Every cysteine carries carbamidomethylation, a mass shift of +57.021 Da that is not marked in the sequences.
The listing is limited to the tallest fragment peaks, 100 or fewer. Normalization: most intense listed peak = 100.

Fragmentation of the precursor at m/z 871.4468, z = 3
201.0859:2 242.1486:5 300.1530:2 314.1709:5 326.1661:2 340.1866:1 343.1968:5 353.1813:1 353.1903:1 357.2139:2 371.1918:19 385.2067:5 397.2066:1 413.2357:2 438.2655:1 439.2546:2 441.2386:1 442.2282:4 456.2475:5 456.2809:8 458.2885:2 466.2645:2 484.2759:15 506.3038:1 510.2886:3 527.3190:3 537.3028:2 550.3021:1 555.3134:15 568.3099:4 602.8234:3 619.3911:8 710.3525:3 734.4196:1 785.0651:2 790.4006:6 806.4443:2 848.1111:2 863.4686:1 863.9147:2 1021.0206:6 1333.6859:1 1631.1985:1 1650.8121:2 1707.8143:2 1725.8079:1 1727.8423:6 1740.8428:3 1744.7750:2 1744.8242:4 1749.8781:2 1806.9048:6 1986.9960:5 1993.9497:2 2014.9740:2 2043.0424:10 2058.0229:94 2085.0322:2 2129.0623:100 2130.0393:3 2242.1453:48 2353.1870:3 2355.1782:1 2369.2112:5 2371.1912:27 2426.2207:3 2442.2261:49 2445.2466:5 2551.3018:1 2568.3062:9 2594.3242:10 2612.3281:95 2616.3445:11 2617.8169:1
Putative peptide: AVAELAAT(-h2o)PGVTSEEGRQEDLAFLR, likely
Annotated peaks: 2129.0623 (y20), 2612.3281 (precursor), 2058.0229 (y19), 2442.2261 (y23), 2242.1453 (y21), 2371.1912 (y22), 371.1918 (b4), 484.2759 (b5), 555.3134 (b6), 456.2809 (a5), 619.3911 (y5), 1806.9048 (y16), 385.2067 (int. AELA), 343.1968 (a4), 314.1709 (int. AEL), 1986.9960 (y18), 242.1486 (b3), 442.2282 (int. PGVTS), 602.8234 (y10^2+), 527.3190 (a6), 2353.1870 (y22-H2O), 1749.8781 (b18), 806.4443 (b9), 466.2645 (b5-H2O), 1650.8121 (y14), 201.0859 (int. AE), 300.1530 (int. VAE), 537.3028 (b6-H2O), 1993.9497 (b20), 863.4686 (b10), 734.4196 (y6), 1333.6859 (y11), 353.1813 (b4-H2O), 506.3038 (y4)

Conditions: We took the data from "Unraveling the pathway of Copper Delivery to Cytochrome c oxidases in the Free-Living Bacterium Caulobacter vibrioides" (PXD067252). The sample was sourced from Caulobacter vibrioides NA1000. Recorded for this sample: strain: NA1000; material: whole cells. For digestion, trypsin was used. Instrument = timsTOF Pro.